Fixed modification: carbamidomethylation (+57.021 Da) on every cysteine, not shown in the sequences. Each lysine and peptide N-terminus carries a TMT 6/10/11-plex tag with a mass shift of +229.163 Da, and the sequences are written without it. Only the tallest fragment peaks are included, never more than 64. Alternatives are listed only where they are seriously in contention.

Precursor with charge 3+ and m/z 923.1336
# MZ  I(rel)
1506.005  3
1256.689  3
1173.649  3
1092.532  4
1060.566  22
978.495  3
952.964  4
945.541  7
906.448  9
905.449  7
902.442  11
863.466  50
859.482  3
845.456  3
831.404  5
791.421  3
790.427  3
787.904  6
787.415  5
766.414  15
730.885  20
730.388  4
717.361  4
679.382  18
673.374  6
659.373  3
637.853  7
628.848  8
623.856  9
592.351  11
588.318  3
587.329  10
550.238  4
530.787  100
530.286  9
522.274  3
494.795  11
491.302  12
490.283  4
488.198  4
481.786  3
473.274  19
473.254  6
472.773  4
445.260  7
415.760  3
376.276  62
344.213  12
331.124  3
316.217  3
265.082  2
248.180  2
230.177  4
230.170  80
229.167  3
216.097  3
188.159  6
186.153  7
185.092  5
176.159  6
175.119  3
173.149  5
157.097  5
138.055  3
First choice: NEKDDITADNTNDPSSTDK, secure
Modified residues: only the fixed ones
Calculated monoisotopic mass: 2766.3764 Da
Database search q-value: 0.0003
From protein: SR-related CTD-associated factor 11 (Scaf11, A0A8I6GKB6)
Peak identities: 530.787 (b(5) 2+) | 230.170 (intact tag) | 376.276 (y(1)) | 863.466 (y(6)) | 1060.566 (b(5)) | 730.885 (b(9) 2+) | 473.274 (b(4) 2+) | 679.382 (y(4)) | 766.414 (y(5)) | 491.302 (y(2)) | 344.213 (b(1)) | 592.351 (y(3)) | 587.329 (b(6) 2+) | 628.848 (b(7)-H2O 2+) | 445.260 (a(2)) | 637.853 (b(7) 2+) | 945.541 (b(4)) | 473.254 (b(2)) | 787.904 (b(10) 2+) | 673.374 (b(8) 2+) | 157.097 (int(PS-CO)) | 185.092 (int(PS)) | 1092.532 (y(8)) | 952.964 (b(13) 2+) | 488.198 (int(PSSTD)) | 717.361 (int(EKDD)) | 1173.649 (b(6)) | 588.318 (int(KDD)) | 978.495 (y(7)) | 316.217 (a(1)) | 415.760 (b(3) 2+) | 216.097 (int(NT)) | 1256.689 (b(7)-H2O) | 331.124 (int(DNT)) | 522.274 (b(5)-NH3 2+) | 845.456 (y(6)-H2O)

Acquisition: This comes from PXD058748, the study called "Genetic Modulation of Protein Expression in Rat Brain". Taxonomy: Rattus norvegicus. Sample conditions: material: whole brain. Digested with trypsin. Instrument and fragmentation method: Orbitrap Fusion, HCD.